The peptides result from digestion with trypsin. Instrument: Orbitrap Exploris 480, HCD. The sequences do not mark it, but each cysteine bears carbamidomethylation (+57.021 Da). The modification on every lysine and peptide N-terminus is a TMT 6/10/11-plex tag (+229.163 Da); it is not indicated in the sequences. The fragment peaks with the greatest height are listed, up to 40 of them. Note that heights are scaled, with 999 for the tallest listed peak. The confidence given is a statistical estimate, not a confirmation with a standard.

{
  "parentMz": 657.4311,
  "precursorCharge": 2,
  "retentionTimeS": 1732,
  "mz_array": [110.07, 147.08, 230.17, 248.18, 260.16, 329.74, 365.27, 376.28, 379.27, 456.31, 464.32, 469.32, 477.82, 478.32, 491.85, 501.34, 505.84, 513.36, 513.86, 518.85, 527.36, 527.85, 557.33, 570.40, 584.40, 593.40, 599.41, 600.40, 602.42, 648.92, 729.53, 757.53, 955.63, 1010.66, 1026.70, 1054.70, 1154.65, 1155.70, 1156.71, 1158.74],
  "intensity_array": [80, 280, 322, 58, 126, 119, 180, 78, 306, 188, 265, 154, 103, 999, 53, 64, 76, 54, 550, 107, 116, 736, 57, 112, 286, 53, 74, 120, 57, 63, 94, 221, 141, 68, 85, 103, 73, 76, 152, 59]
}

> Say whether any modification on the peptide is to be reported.
Modifications to report: none.

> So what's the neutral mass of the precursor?
It is 1312.848 Da, since (m/z − 1.00728) × 2 gives that value.

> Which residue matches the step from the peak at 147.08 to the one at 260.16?
Gap of 113.08 observed, consistent with residue mass 113.08 for leucine or isoleucine (L/I).

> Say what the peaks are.
y(1) at 147.08, y(2) at 260.16, y(5) at 557.33, b(3) at 757.53, b(5) at 955.63, b(5)^2 at 478.32, b(6) at 1054.70, b(6)^2 at 527.85, b(7)^2 at 584.40, b(5)-18^2 at 469.32, b(6)-18^2 at 518.85, a(3) at 729.53, a(6) at 1026.70, parent-17^2 at 648.92, intact tag at 230.17

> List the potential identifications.
AKVPTVLQ
Estimated confidence: 0.90
Other possibilities: -